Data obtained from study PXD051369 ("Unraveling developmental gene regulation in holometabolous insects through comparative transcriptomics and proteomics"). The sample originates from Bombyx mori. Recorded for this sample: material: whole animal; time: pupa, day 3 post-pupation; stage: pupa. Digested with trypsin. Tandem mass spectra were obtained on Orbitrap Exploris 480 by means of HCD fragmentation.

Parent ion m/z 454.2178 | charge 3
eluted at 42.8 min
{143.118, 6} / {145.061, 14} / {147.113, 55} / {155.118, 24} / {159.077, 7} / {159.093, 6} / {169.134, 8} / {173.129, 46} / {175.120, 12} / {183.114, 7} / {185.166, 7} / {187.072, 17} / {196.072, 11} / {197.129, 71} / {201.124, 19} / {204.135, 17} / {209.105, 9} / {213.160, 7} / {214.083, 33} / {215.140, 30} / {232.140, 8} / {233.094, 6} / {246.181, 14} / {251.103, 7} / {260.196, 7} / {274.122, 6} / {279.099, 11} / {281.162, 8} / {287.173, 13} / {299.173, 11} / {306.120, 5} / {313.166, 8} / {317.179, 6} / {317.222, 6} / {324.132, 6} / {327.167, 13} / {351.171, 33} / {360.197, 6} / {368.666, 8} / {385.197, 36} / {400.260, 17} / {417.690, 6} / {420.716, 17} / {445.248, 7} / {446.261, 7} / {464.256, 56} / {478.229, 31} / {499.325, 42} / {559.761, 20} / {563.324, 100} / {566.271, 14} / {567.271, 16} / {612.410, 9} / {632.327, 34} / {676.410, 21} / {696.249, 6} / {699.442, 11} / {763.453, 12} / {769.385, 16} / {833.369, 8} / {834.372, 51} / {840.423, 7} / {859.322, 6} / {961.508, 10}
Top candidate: EIYDAHGEEGLK (very high)
Modified residues: none; Elemental formula: C59H89N15O22; Monoisotopic mass: 1359.6307 Da; Precursor mass error: +0.7 ppm; Backbone bonds with an ion: 9 of 11; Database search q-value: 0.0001; Order not fixed by the main ion series: E1-I2, G7-E8
What each peak is: 147.11 (y1), 215.14 (a2), 260.20 (y2), 317.22 (y3), 324.13 (DAH internal), 385.20 (y7++), 420.72 (y8++), 446.26 (y4), 478.23 (y9++), 559.76 (y10++), 632.33 (y6), 769.39 (y7), 840.42 (y8)